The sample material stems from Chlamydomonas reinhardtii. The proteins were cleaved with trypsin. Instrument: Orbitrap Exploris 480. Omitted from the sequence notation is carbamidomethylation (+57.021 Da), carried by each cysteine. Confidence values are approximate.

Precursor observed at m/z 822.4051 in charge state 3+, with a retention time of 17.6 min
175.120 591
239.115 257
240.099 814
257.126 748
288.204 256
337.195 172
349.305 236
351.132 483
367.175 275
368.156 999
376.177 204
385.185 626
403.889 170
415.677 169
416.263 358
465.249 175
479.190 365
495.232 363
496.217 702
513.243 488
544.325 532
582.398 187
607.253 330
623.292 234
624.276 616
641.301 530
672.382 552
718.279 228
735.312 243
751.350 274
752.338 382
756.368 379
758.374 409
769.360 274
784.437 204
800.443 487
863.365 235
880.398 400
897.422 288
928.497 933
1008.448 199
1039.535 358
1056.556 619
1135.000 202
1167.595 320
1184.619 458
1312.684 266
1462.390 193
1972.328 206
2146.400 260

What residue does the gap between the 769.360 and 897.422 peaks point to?
That is a gap of 128.062, so it matches glutamine (Q) (residue mass 128.059).

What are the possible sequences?
QQQQQQQQQQQQQQQQQLR (confidence 99%)

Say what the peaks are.
175.120 -> y1 | 288.204 -> y2 | 416.263 -> y3 | 544.325 -> y4 | 672.382 -> y5 | 800.443 -> y6 | 928.497 -> y7 | 1056.556 -> y8 | 1184.619 -> y9 | 1312.684 -> y10 | 257.126 -> b2 | 385.185 -> b3 | 513.243 -> b4 | 641.301 -> b5 | 769.360 -> b6 | 897.422 -> b7 | 1039.535 -> y8-NH3 | 1167.595 -> y9-NH3 | 239.115 -> b2-H2O | 240.099 -> b2-NH3 | 367.175 -> b3-H2O | 368.156 -> b3-NH3 | 495.232 -> b4-H2O | 496.217 -> b4-NH3 | 623.292 -> b5-H2O | 624.276 -> b5-NH3 | 751.350 -> b6-H2O | 752.338 -> b6-NH3 | 880.398 -> b7-NH3 | 1008.448 -> b8-NH3

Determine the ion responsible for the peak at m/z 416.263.
The ion observed at m/z 416.263 is y3. It represents the last 3 residues (QLR), charge 1+.

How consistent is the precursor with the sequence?
The error is +0.8 ppm, given a calculated m/z of 822.4045.